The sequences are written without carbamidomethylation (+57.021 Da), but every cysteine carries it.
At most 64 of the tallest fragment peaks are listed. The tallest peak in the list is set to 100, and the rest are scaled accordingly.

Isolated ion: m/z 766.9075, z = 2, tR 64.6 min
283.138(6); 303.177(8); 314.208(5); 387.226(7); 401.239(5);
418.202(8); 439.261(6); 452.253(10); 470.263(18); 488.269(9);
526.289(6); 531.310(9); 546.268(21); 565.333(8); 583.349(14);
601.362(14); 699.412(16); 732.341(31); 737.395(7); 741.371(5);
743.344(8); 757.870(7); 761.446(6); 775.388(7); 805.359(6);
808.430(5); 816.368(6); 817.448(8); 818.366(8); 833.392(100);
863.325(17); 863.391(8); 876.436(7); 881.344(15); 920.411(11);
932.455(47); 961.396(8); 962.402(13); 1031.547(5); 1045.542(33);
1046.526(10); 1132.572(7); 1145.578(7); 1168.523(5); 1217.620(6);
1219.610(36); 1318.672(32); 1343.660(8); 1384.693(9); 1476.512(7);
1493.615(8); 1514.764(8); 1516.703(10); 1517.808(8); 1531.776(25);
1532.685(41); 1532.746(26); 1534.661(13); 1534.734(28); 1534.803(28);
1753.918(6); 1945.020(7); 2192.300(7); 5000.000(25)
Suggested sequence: TIVSSLVTWQDQR 0.99
Elemental formula: C67H109N19O22 | Calculated mass: 1531.7995 Da | Precursor mass error: +0.6 ppm | Matched intensity: 44% | Bonds covered: 10 of 12
Fragment annotation:
283.138(6) "?"; 303.177(8) "y2"; 314.208(5) "b3"; 387.226(7) "int(IVSS)"; 401.239(5) "b4";
418.202(8) "y3"; 439.261(6) "?"; 452.253(10) "?"; 470.263(18) "b5-H2O"; 488.269(9) "b5";
526.289(6) "?"; 531.310(9) "?"; 546.268(21) "y4"; 565.333(8) "?"; 583.349(14) "b6-H2O";
601.362(14) "b6"; 699.412(16) "?"; 732.341(31) "y5"; 737.395(7) "?"; 741.371(5) "?";
743.344(8) "?"; 757.870(7) "?"; 761.446(6) "?"; 775.388(7) "?"; 805.359(6) "?";
808.430(5) "?"; 816.368(6) "y6-NH3"; 817.448(8) "?"; 818.366(8) "?"; 833.392(100) "y6";
863.325(17) "?"; 863.391(8) "?"; 876.436(7) "?"; 881.344(15) "?"; 920.411(11) "?";
932.455(47) "y7"; 961.396(8) "?"; 962.402(13) "?"; 1031.547(5) "?"; 1045.542(33) "y8";
1046.526(10) "?"; 1132.572(7) "y9"; 1145.578(7) "?"; 1168.523(5) "?"; 1217.620(6) "?";
1219.610(36) "y10"; 1318.672(32) "y11"; 1343.660(8) "?"; 1384.693(9) "?"; 1476.512(7) "?";
1493.615(8) "?"; 1514.764(8) "?"; 1516.703(10) "?"; 1517.808(8) "?"; 1531.776(25) "?";
1532.685(41) "?"; 1532.746(26) "?"; 1534.661(13) "?"; 1534.734(28) "?"; 1534.803(28) "?";
1753.918(6) "?"; 1945.020(7) "?"; 2192.300(7) "?"; 5000.000(25) "?"

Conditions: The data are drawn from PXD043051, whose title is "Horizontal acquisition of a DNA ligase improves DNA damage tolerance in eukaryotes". The biological material was derived from Adineta vaga. Sample conditions: material: whole animal soluble protein extract. Protein digestion was performed with trypsin. Data acquired on timsTOF Pro.